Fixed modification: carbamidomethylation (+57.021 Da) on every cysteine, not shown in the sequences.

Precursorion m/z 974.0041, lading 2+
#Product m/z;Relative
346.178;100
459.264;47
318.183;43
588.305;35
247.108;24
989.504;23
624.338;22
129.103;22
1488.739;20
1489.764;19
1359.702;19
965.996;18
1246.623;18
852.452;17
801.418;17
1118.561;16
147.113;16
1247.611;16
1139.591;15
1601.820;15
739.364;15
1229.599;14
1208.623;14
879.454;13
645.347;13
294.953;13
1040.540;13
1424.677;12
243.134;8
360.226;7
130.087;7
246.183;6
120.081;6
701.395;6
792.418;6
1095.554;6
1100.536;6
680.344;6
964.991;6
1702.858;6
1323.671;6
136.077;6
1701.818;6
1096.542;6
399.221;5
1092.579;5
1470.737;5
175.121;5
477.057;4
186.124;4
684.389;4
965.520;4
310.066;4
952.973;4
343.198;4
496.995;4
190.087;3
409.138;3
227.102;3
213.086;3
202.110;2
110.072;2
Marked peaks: 147.113: y(1) +K, 246.183: y(2) +V, 360.226: y(3) +N, 624.338: y(5) +TY, 739.364: y(6) +D, 852.452: y(7) +L, 989.504: y(8) +H, 1118.561: y(9) +E, 1246.623: y(10) +Q, 1359.702: y(11) +L, 680.344: y(11)²⁺, 1488.739: y(12) +E, 1601.820: y(13) +L, 801.418: y(13)²⁺, 879.454: y(15)²⁺ +GV, 190.087: b(1) +(ac)-F, 247.108: b(2) +G, 346.178: b(3) +V, 459.264: b(4) +L, 588.305: b(5) +E, 701.395: b(6) +L, 1095.554: b(9) +QEH, 1208.623: b(10) +L, 1323.671: b(11) +D, 1701.818: b(14) +TYN, 129.103: y(1)-H2O, 130.087: y(1)-NH3, 343.198: y(3)-NH3, 1100.536: y(9)-H2O, 1229.599: y(10)-NH3, 1470.737: y(12)-H2O, 792.418: y(13)-H2O²⁺, 318.183: a(3), 964.991: precursor-H2O²⁺, 243.134: int(LE), 110.072: imm(H), 120.081: imm(F), 136.077: imm(Y)
Matches: {"(ac)-FGVLELQEHLDTYNVK": 0.99}
Modified residues: acetylation on the N-terminus
Molecular formula: C89H135N21O28
Calculated mass: 1945.9785 Da
Explained intensity: 77%
From protein: Protein furry homolog-like (FRYL, O94915)
Species: Homo sapiens
Precursor neutral mass: 1945.994 Da
Order not fixed by the main ion series: T12-Y13

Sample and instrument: Origin (species): Homo sapiens. Digest: trypsin. Fragmentation by HCD.